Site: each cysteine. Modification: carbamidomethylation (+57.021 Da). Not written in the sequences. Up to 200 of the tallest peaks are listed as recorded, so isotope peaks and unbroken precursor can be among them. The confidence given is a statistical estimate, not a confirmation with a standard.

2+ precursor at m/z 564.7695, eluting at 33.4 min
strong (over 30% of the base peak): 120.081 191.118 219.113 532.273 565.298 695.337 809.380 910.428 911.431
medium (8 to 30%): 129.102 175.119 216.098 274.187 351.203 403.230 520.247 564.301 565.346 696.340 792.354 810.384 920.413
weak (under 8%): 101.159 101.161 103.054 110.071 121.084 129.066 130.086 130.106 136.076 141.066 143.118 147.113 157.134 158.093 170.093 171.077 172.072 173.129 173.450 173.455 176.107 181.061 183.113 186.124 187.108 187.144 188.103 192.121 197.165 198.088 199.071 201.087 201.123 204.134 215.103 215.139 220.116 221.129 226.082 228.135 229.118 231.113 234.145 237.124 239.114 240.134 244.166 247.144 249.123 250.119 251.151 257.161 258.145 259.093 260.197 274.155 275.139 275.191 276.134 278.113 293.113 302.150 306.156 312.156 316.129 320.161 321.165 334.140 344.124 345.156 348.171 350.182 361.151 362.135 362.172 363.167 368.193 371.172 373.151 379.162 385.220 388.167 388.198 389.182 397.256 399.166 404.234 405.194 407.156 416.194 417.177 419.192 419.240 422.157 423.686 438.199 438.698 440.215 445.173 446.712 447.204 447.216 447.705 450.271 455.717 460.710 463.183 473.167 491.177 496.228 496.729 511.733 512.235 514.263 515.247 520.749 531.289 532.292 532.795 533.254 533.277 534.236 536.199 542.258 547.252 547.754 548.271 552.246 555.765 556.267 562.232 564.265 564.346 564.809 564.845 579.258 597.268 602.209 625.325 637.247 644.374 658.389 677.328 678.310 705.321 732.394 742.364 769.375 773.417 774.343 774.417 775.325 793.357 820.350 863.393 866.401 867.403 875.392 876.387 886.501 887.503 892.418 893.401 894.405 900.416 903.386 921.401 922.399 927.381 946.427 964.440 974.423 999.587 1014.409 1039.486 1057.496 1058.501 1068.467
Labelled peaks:
  175.119 y1
  274.187 y2
  403.230 y3
  532.273 y4
  695.337 y5
  348.171 y5²⁺
  809.380 y6
  405.194 y6²⁺
  910.428 y7
  455.717 y7²⁺
  1057.496 y8
  219.113 b2
  320.161 b3
  597.268 b5
  158.093 y1-NH3
  257.161 y2-NH3
  385.220 y3-H2O
  514.263 y4-H2O
  515.247 y4-NH3
  677.328 y5-H2O
  678.310 y5-NH3
  792.354 y6-NH3
  892.418 y7-H2O
  893.401 y7-NH3
  446.712 y7-H2O²⁺
  447.204 y7-NH3²⁺
  1039.486 y8-H2O
  520.247 y8-H2O²⁺
  302.150 b3-H2O
  416.194 b4-H2O
  417.177 b4-NH3
  579.258 b5-H2O
  191.118 a2
  555.765 precursor-H2O²⁺
  188.103 int. TN-CO
  198.088 int. TN-H2O
  201.123 int. EV-CO
  216.098 int. TN
  221.129 int. FT-CO
  229.118 int. EV
  231.113 int. FT-H2O
  249.123 int. FT
  250.119 int. NY-CO
  259.093 int. EE
  278.113 int. NY
  293.113 int. YE
  345.156 int. FTN-H2O
  361.151 int. TNY-H2O
  363.167 int. FTN
  379.162 int. TNY
  407.156 int. NYE
  422.157 int. YEE
  536.199 int. NYEE
  120.081 imm F
  136.076 imm Y
  121.084 imm F isotope
  192.121 a2 isotope
  220.116 b2 isotope
  275.191 y2 isotope
  321.165 b3 isotope
  404.234 y3 isotope
  447.216 y7-H2O²⁺ isotope
  447.705 y7-NH3²⁺ isotope
  520.749 y8-H2O²⁺ isotope
  556.267 precursor-H2O²⁺ isotope
  696.340 y5 isotope
  793.357 y6-NH3 isotope
  810.384 y6 isotope
  894.405 y7-NH3 isotope
  911.431 y7 isotope
  1058.501 y8 isotope
Suggested sequence: AFTNYEEVR [confident]
Monoisotopic mass: 1127.5247 Da
Bond coverage: 8 of 8
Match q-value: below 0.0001
Likely co-fragmented peptide: KLIDVAQNVK/2 at m/z 564.34, with y1 147.113, y6 658.389, y7 773.417, y8 886.501, y9 999.587

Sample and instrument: Organisms in this study: Sulfurospirillum multivorans and Sulfurospirillum cavolei NBRC 109482. The sample: material: cells; extract: crude extract, short SDS gel cleanup. Cleavage enzyme: trypsin. Fragment spectra were generated by HCD and measured on Orbitrap Fusion.